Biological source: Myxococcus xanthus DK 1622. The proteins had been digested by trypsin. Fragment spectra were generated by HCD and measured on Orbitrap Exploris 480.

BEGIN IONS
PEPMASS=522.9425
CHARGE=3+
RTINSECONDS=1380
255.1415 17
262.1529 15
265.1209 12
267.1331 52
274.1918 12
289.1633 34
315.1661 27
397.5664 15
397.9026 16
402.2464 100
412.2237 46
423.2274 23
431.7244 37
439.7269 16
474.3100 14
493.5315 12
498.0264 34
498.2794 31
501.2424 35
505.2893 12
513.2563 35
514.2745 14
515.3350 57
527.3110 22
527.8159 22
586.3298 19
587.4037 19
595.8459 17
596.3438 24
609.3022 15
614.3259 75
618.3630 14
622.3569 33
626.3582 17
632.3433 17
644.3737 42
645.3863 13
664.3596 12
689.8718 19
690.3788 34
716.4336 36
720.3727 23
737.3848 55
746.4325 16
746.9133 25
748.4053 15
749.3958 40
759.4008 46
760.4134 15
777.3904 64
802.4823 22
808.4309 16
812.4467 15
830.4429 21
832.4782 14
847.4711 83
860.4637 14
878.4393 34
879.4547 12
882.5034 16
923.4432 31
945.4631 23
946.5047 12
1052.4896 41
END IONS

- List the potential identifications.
  1) KGEPPLDADEILNR (confidence 99%)

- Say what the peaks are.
  b5++ at 255.1415; y2 at 289.1633; b3 at 315.1661; y3 at 402.2464; b4 at 412.2237; int(PPLD) at 423.2274; y4 at 515.3350; b6 at 622.3569; y5-H2O at 626.3582; y5 at 644.3737; b7 at 737.3848; y6 at 759.4008; b8 at 808.4309; y7 at 830.4429; b9 at 923.4432; y8 at 945.4631; b10 at 1052.4896

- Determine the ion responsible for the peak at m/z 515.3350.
  m/z 515.3350 is identified as y4, representing the last 4 residues (ILNR), charge 1+.

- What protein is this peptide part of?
  DEAD/DEAH box helicase (MXAN_4573, Q1D3N2), residues 17 to 30.